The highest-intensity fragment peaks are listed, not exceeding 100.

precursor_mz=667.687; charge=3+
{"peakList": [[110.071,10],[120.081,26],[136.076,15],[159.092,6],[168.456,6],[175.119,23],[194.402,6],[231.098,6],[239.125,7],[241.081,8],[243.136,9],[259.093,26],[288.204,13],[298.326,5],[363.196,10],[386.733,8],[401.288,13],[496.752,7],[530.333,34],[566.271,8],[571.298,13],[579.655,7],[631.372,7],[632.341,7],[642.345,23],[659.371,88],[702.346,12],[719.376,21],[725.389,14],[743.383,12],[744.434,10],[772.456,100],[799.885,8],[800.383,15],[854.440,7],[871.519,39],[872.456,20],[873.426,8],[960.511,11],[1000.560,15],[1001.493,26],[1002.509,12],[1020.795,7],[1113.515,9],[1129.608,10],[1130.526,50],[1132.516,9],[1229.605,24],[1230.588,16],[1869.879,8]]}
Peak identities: [(175.119, "y(1) +R"), (288.204, "y(2) +L"), (401.288, "y(3) +L"), (530.333, "y(4) +E"), (659.371, "y(5) +E"), (772.456, "y(6) +L"), (386.733, "y(6)^2"), (871.519, "y(7) +V"), (1000.560, "y(8) +E"), (1129.608, "y(9) +E"), (571.298, "b(5)"), (642.345, "b(6) +A"), (743.383, "b(7) +T"), (1001.493, "b(9) +EE"), (1130.526, "b(10) +E"), (1229.605, "b(11) +V"), (725.389, "b(7)-H2O"), (363.196, "b(7)-H2O^2"), (854.440, "b(8)-H2O"), (1113.515, "b(10)-NH3"), (231.098, "TE internal"), (241.081, "EE-H2O internal"), (243.136, "LE internal"), (259.093, "EE internal")]
Shortlist:
1. KDVDLATEEEVLEELLR [almost certain]
Molecular formula: C86H145N21O33
Theoretical neutral mass: 2000.0314 Da
Explained intensity: 68%
Cleavages seen: 12 of 16
Source protein: Nibrin (Nbn, Q9R207)
Position in protein: 550-566
Species: Mus musculus

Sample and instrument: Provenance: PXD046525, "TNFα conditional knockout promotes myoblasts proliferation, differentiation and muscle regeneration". Sample: Mus musculus. Sample details: material: primary myoblasts; genotype: floxed control (Tnf flox); time: 2 days differentiation; extract: nuclear protein fraction. Digested with trypsin. Instrument and fragmentation method: Orbitrap Exploris 480, HCD.